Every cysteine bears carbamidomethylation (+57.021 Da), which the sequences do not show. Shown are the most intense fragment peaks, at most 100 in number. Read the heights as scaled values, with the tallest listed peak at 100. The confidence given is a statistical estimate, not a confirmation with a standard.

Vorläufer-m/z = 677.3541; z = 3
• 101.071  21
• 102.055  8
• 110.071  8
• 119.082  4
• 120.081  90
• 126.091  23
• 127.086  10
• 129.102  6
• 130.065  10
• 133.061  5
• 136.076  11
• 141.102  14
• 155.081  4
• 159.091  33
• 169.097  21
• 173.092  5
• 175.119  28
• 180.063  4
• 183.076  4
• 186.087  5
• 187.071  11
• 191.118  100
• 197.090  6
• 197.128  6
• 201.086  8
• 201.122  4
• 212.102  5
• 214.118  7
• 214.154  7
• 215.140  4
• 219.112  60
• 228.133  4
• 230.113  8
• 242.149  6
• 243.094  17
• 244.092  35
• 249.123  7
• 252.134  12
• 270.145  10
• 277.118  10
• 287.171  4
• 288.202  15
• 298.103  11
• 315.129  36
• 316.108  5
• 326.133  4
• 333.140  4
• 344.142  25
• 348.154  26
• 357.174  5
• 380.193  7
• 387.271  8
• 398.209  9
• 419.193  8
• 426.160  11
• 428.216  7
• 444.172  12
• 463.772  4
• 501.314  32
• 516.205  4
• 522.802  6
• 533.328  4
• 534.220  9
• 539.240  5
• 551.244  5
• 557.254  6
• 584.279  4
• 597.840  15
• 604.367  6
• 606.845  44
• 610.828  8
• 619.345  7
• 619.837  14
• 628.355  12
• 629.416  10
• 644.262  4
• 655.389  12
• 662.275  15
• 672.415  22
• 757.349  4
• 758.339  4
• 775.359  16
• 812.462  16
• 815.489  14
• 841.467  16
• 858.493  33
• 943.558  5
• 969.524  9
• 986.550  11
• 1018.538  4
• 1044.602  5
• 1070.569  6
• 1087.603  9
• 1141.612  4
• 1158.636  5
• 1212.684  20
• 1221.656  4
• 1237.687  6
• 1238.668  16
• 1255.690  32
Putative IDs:
1) AFEADQIPATQWK[Carbamyl]NVLR 0.90
PTMs: carbamylation on K13
Calculated mass: 2029.0381 Da
Precursor error: +1.2 ppm
Explained intensity: 70%
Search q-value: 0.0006
From protein: RNA polymerase principal sigma factor HrdB (hrdB, P18183)
Protein positions: 40-56
Organism: Streptomyces coelicolor
Neutral mass: 2029.040 Da
Stretches of unproven order: A1-F2
Peak annotations: 191.118 a2; 120.081 imm F; 219.112 b2; 315.129 int ADQ; 244.092 int DQ; 159.091 imm W; 858.493 y6; 501.314 y4; 1255.690 y10; 175.119 y1; 348.154 b3; 672.415 y5; 101.071 imm Q; 169.097 int PA; 841.467 y6-NH3; 1238.668 y10-NH3; 775.359 b7; 662.275 b6; 288.202 y2; 619.837 y10-NH3++; 141.102 int PA-CO; 252.134 int PAT-H2O; 444.172 int EADQ; 655.389 y5-NH3; 187.071 int AD; 986.550 y7; 270.145 int PAT; 277.118 int FE; 534.220 b5; 1087.603 y8; 969.524 y7-NH3; 230.113 int TQ; 419.193 b4; 102.055 imm E; 201.086 int EA; 387.271 y3; 619.345 y10-H2O++; 249.123 int FE-CO; 428.216 int ADQI; 214.154 int QI-CO; 214.118 int NV; 1070.569 y8-NH3; 1237.687 y10-H2O; 242.149 int QI; 1158.636 y9; 173.092 int AT; 357.174 int DQI; 212.102 int TQ-H2O; 757.349 b7-H2O; 183.076 int EA-H2O; 644.262 b6-H2O; 758.339 b7-NH3; 584.279 int PATQW; 516.205 b5-H2O; 1141.612 y9-NH3; 155.081 int AT-H2O

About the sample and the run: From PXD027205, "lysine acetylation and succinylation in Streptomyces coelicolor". The sample comes from Streptomyces coelicolor. The study maps lysine acetylation and succinylation in Streptomyces coelicolor and tests how deleting the sirtuin-type deacylases CobB1 and CobB2 changes them. Wild type was profiled for the acetylome, and wild type, ∆SccobB1 and ∆SccobB2 were quantified in three biological replicates after antibody enrichment of acetylated or succinylated peptides. The sample: strain: M145; material: mycelium cells; medium: TSB with 50 mM glucose; time: log phase, 2 days. Enzyme used for proteolysis: trypsin. Instrument = Q Exactive HF-X; fragmentation = HCD.